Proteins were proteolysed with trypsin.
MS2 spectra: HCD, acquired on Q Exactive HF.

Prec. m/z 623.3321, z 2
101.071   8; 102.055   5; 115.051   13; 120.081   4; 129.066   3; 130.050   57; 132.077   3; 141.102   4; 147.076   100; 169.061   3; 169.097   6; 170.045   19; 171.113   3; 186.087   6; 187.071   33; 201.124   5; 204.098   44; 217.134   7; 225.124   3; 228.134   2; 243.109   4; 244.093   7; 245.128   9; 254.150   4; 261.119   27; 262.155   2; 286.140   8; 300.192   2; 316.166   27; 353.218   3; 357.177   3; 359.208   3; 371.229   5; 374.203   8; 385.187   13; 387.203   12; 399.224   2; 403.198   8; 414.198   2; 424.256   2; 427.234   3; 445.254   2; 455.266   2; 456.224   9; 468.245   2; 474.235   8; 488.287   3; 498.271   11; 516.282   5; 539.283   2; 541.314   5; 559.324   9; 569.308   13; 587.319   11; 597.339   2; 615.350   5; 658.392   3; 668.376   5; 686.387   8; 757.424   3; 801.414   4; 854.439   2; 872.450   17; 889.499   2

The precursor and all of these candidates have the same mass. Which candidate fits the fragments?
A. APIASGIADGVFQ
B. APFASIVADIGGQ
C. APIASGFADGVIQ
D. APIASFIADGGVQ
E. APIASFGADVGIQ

B: APFASIVADIGGQ.

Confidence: very strong
Annotation: 101.071 is immonium Q; 115.051 is int GG; 120.081 is immonium F; 129.066 is y1-H2O; 130.050 is y1-NH3; 141.102 is a2; 147.076 is y1; 169.097 is b2; 171.113 is int VA; 186.087 is y2-H2O; 187.071 is y2-NH3; 201.124 is int SI; 204.098 is y2; 217.134 is int PF-CO; 228.134 is int IGG; 243.109 is y3-H2O; 244.093 is y3-NH3; 245.128 is int PF; 261.119 is y3; 286.140 is int VAD; 300.192 is int SIV; 316.166 is b3; 357.177 is y4-NH3; 359.208 is a4; 371.229 is int ASIV; 374.203 is y4; 387.203 is b4; 399.224 is int IVAD; 403.198 is int PFAS; 456.224 is b5-H2O; 474.235 is b5; 516.282 is int PFASI; 559.324 is a6; 569.308 is b6-H2O; 587.319 is b6; 615.350 is int PFASIV; 658.392 is a7; 668.376 is b7-H2O; 686.387 is b7; 757.424 is b8; 854.439 is b9-H2O; 872.450 is b9